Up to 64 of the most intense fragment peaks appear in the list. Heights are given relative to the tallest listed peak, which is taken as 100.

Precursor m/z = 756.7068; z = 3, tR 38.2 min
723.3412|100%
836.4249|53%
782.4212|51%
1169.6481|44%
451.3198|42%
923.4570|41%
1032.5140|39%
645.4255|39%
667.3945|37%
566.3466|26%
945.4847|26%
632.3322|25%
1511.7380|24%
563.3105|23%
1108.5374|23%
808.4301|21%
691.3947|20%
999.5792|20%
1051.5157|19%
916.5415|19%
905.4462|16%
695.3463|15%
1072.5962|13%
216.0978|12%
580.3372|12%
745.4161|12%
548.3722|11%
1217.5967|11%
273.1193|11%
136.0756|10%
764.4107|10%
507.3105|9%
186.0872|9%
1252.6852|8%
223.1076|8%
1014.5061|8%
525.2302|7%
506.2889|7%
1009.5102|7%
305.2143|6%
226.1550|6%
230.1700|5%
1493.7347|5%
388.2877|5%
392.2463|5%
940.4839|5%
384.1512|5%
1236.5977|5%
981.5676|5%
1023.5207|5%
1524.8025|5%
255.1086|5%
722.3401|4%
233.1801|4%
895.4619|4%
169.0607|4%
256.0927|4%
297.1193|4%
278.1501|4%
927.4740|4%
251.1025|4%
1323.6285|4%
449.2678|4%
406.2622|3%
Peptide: [TMTpro]-SGGGC[Carbamidomethyl]ISQGQSYDTDK[TMTpro] 99%
Modifications: a TMTpro tag on the N-terminus, carbamidomethylation on C5 and a TMTpro tag on K16 | Theoretical neutral mass: 2267.0985 Da | Matched intensity: 66% | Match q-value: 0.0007 | Source protein: protein-ribulosamine 3-kinase (Fn3krp, F7F739) | Position in protein: 546-561 | Termini: one end was not made by the enzyme
Ions assigned:
imm(Y) 136.0756
int(QG) 186.0872
int(SQ) 216.0978
int(SY-28) 223.1076
int(SY) 251.1025
int(SQG-18) 255.1086
int(SQG) 273.1193
tag ion 305.2143
b1 392.2463
b2 449.2678
y1 451.3198
b3 506.2889
b4 563.3105
y2 566.3466
y3 667.3945
a5 695.3463
b5 723.3412
y4-18 764.4107
y4 782.4212
a6 808.4301
b6 836.4249
a7 895.4619
b7-18 905.4462
b7 923.4570
y5-18 927.4740
y5 945.4847
y6-18 1014.5061
a8 1023.5207
y6 1032.5140
b8 1051.5157
b9 1108.5374
y8 1217.5967
b10 1236.5977
b11 1323.6285

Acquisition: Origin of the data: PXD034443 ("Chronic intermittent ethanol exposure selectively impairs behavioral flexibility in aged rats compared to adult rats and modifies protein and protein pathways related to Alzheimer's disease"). The sample under study is from Rattus norvegicus. Sample conditions: material: hippocampus; time: young adult (8 weeks old at start); tmt mix: ethanol gavage and water gavage rats; fraction: 18. The digest was prepared with trypsin. Instrument: Q Exactive HF.